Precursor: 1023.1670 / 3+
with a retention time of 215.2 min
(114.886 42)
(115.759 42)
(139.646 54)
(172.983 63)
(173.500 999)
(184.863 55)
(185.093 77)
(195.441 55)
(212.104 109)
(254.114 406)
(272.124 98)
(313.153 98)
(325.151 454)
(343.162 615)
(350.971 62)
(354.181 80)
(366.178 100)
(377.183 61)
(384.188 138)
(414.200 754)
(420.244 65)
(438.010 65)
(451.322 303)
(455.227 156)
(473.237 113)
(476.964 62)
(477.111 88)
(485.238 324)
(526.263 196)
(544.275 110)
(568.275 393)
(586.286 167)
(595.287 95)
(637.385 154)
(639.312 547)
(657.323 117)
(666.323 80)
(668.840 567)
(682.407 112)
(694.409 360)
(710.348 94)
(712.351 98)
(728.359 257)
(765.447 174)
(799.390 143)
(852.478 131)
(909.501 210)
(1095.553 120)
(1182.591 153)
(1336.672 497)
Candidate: [Acetyl]-AASAAATAAASAATAASAASGSPGSGEGSAGGEK[TMTpro]
Chance of being right: 0.99
Modified residues: acetylation on the N-terminus and a TMTpro tag on K34 | Chemical formula: C117[13C]7H204N36[15N]2O52 | Calculated mass: 3066.4662 Da | From protein: Transcription intermediary factor 1-beta (Trim28, Q62318) | Taxon: Mus musculus | Observed mass: 3066.479 Da | Order taken from the database: A1-A2, S11-G21, P23-G24, S25-E27, G32-E33
Matched peaks: y1+ at 451.32, y3+ at 637.39, y4+ at 694.41, y5+ at 765.45, y6+ at 852.48, y7+ at 909.50, y10+ at 1182.59, y12+ at 1336.67, y12++ at 668.84, y13++ at 712.35, b2+ at 185.09, b3+ at 272.12, b4+ at 343.16, b5+ at 414.20, b6+ at 485.24, b7+ at 586.29, b8+ at 657.32, b9+ at 728.36, b10+ at 799.39, b3-H2O+ at 254.11, b4-H2O+ at 325.15, b7-H2O+ at 568.28, b8-H2O+ at 639.31, b9-H2O+ at 710.35

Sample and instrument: Sample origin: Mus musculus. Digestion: trypsin. Acquired on Orbitrap Fusion with HCD.